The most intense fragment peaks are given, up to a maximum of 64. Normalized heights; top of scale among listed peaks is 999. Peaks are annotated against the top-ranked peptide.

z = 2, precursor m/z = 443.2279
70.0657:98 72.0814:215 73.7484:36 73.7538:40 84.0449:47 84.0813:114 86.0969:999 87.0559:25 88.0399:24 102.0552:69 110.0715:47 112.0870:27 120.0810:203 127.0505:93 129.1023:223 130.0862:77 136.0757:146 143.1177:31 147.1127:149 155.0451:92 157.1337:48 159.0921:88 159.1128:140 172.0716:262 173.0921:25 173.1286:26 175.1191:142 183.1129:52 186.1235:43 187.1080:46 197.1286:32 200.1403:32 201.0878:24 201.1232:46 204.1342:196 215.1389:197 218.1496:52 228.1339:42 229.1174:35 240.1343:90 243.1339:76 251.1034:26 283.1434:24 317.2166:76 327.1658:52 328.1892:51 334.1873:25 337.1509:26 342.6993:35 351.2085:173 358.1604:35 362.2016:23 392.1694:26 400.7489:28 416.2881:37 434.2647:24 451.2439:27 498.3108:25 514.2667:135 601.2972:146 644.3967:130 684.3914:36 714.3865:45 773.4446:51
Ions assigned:
147.11	y1 +K
204.13	y2 +G
514.27	y4 +YF
601.30	y5 +S
714.39	y6 +L
172.07	b2 +GN
129.10	y1-H2O
130.09	y1-NH3
186.12	y2-H2O
187.11	y2-NH3
155.05	b2-NH3
173.13	int(LS-CO)
183.11	int(LS-H2O)
200.14	int(NL-CO)
201.12	int(LS)
228.13	int(NL)
251.10	int(SY)
84.08	Imm-K-NH3
86.10	Imm-L/I
87.06	Imm-N
120.08	Imm-F
136.08	Imm-Y
Candidate sequences:
1) GNLSYFGK - 99%
Formula: C41H60N10O12 | Calculated monoisotopic mass: 884.4392 Da | Explained intensity: 55% | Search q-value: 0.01 | Protein match: Cholesterol side-chain cleavage enzyme, mitochondrial (NEMVEDRAFT_v1g140839, A7T0U5) | Residues: 15-22 | Organism: Nematostella vectensis | Observed mass: 884.441 Da

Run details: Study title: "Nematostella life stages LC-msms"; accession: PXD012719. Origin (species): Nematostella vectensis. Enzyme used for proteolysis: trypsin. The mass spectrometer was Q Exactive. Where isotope peaks gave a fragment's charge, it was converted to its singly charged m/z.